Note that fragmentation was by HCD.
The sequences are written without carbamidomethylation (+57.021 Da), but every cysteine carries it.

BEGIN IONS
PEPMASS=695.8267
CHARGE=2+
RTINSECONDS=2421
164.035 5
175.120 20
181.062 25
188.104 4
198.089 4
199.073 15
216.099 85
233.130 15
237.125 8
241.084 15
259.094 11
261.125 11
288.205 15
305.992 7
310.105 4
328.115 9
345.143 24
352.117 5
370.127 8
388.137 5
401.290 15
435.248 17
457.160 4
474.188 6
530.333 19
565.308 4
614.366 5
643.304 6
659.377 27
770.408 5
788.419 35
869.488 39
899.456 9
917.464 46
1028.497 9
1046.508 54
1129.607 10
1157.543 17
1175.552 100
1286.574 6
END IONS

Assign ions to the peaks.
y1 +R	175.12
y2 +L	288.21
y3 +L	401.29
y4 +E	530.33
y5 +E	659.38
y6 +E	788.42
y7 +E	917.46
y8 +E	1046.51
y9 +E	1175.55
b2 +SQ	216.10
b3 +E	345.14
b4 +E	474.19
y6-H2O	770.41
y7-H2O	899.46
y8-H2O	1028.50
y9-H2O	1157.54
y10-NH3	1286.57
y10-H2O 2+	643.30
b2-H2O	198.09
b2-NH3	199.07
b3-NH3	328.12
b4-NH3	457.16
a2	188.10
internal-EE-H2O	241.08
internal-EE	259.09
internal-EEE-H2O	370.13
internal-EEE	388.14

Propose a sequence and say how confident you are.
SQEEEEEELLR (prob. 99%)

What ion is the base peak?
The annotation at m/z 1175.552 is y9, which stands for the last 9 residues (EEEEEELLR), charge 1+.

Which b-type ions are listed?
b2, b3 and b4.

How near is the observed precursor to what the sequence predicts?
The calculated m/z is 695.8203, so the error is +9.3 ppm.

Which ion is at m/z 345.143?
It is b3 at m/z 345.143: the first 3 residues (SQE), charge 1+.